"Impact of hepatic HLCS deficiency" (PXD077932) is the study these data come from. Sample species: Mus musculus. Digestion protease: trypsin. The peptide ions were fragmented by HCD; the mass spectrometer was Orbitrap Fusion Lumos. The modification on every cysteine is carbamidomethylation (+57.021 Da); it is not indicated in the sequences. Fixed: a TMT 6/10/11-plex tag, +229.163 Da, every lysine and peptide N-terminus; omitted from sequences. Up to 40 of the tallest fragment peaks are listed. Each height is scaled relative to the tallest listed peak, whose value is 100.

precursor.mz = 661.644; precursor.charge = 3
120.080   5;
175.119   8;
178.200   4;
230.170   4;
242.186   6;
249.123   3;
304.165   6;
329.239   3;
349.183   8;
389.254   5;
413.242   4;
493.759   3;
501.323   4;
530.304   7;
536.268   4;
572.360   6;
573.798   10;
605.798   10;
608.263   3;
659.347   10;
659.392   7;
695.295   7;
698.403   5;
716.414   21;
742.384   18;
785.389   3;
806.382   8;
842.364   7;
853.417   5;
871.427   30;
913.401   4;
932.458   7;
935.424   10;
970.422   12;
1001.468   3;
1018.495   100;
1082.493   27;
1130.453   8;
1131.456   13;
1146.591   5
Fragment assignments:
y1 +R: 175.119
y3 +SS: 349.183
y6 +GSD: 608.263
y7 +S: 695.295
y8 +F: 842.364
y9 +A: 913.401
y10 +G: 970.422
y11 +C: 1130.453
b1 +V: 329.239
b3 +TA: 501.323
b4 +A: 572.360
b5 +S: 659.392
b6 +G: 716.414
b6-H2O: 698.403
immonium F: 120.080
whole tag: 230.170
Sequence: VTAASGHCGAFSGSDSSR - 99%
Mods: only the fixed ones | Elemental formula: C77[13C]4H128N25[15N]O30S | Calculated mass: 1981.9115 Da | Explained intensity: 27% | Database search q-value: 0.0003 | Taxon: Mus musculus | Neutral mass: 1981.910 Da | Residues the ladder does not order: T2-A3, G13-D15